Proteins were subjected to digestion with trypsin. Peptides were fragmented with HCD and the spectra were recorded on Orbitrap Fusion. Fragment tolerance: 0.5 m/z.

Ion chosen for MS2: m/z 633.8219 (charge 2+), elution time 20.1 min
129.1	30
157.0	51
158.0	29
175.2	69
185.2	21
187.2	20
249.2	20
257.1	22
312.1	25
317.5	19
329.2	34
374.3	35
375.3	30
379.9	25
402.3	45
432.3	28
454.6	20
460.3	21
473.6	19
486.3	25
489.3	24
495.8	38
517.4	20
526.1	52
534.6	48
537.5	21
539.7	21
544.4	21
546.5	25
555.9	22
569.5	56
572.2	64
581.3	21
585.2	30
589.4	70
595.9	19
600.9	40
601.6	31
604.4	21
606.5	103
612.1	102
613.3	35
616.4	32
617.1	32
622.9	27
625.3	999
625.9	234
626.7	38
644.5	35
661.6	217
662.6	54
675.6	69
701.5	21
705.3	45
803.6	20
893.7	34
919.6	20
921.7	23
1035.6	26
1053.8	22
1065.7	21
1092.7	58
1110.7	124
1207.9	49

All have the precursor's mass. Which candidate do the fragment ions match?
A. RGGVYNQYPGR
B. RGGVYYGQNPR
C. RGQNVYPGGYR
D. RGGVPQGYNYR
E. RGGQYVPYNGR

E, RGGQYVPYNGR. b and y ions matched: 8 for A, 6 for B, 6 for C, 6 for D and 12 for E.

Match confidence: firm, 99%
Fragment ions:
* 625.3 = prec-H2O²⁺
* 661.6 = b6
* 1110.7 = y10
* 606.5 = y5
* 589.4 = y5-NH3
* 175.2 = y1
* 1092.7 = b10
* 662.6 = b6+i
* 644.5 = b6-NH3
* 329.2 = y3-NH3
* 129.1 = a1
* 1035.6 = b9
* 921.7 = b8
* 555.9 = y10²⁺
* 1053.8 = y9
* 544.4 = b5-H2O